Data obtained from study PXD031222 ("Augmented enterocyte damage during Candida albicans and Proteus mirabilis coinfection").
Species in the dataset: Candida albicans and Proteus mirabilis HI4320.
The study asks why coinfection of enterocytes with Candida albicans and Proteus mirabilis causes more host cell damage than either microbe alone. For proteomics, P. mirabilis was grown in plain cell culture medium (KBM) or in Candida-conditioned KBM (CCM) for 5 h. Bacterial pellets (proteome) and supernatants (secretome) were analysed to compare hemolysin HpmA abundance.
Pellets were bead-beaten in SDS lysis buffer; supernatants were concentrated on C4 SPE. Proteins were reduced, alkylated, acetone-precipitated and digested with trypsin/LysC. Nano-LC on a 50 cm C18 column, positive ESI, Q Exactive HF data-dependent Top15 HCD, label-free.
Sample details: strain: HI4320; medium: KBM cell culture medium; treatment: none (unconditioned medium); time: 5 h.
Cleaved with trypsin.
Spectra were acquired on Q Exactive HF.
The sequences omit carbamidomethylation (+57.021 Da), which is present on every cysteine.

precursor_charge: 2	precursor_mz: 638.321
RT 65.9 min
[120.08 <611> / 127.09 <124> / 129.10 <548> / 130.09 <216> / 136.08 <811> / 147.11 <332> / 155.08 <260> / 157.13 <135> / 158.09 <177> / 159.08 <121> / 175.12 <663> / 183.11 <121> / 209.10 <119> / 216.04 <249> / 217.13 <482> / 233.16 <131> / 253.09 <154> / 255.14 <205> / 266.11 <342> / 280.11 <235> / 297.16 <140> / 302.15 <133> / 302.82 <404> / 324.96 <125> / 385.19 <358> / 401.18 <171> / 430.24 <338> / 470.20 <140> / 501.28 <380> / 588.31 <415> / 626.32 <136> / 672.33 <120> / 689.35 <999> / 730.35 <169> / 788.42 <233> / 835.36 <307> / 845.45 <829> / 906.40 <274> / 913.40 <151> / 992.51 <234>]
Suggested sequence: EGPFGVTGLNER
Estimated confidence: near certain
Mods: none | Protein match: RecBCD enzyme subunit RecD (recD, B4F2F6) | Location: 475-486 | Observed mass: 1274.627 Da
Interpreted peaks:
120.08,F immonium
127.09,int. GP-CO
155.08,int. GP
158.09,y1-NH3
159.08,a2
175.12,y1
266.11,b3-H2O
302.15,int. GPF
401.18,y3-NH3
470.20,b5-H2O
588.31,y5
672.33,y6-NH3
689.35,y6
788.42,y7
845.45,y8
992.51,y9